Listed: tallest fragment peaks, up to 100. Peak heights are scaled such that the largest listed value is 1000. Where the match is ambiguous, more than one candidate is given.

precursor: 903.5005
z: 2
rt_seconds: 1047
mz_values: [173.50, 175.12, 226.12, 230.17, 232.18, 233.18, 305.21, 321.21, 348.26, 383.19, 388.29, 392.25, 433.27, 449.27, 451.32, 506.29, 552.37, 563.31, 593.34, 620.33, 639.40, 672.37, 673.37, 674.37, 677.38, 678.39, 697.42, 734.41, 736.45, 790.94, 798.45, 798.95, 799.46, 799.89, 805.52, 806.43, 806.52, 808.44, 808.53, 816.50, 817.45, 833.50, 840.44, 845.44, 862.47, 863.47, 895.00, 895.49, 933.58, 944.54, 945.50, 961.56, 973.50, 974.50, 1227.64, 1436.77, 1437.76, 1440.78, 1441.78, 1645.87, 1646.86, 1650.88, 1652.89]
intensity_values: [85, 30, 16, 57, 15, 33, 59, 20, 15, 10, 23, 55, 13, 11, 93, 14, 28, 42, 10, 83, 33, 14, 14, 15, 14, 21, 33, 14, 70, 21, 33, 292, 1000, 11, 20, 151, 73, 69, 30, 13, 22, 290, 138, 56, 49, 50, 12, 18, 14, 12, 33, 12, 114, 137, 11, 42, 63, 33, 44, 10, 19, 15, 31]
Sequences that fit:
- [TMTpro]-SGGGGPQQPPSTK[TMTpro] [confident, 99%]
PTMs: a TMTpro tag on the N-terminus and a TMTpro tag on K13; Elemental formula: C65[13C]14H130N18[15N]4O25; Precursor mass error: -3.5 ppm; Backbone bonds with an ion: 11 of 12; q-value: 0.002
Interpreted peaks:
451.32 y1+ +K[TMTpro]
552.37 y2+ +T
639.40 y3+ +S
736.45 y4+ +P
833.50 y5+ +P
961.56 y6+ +Q
392.25 b1+ +[TMTpro]-S
449.27 b2+ +G
506.29 b3+ +G
563.31 b4+ +G
620.33 b5+ +G
845.44 b7+ +PQ
973.50 b8+ +Q
944.54 y6-NH3+
817.45 a7+
945.50 a8+
383.19 int(PPST)
305.21 tag ion
974.50 b8+ 13C

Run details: Taxonomy: Rattus norvegicus. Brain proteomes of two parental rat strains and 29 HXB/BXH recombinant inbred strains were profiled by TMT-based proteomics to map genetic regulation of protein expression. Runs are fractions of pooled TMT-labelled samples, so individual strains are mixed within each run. Sample conditions: material: whole brain. The proteins were cleaved with trypsin. How were the spectra acquired? On Orbitrap Fusion, using HCD.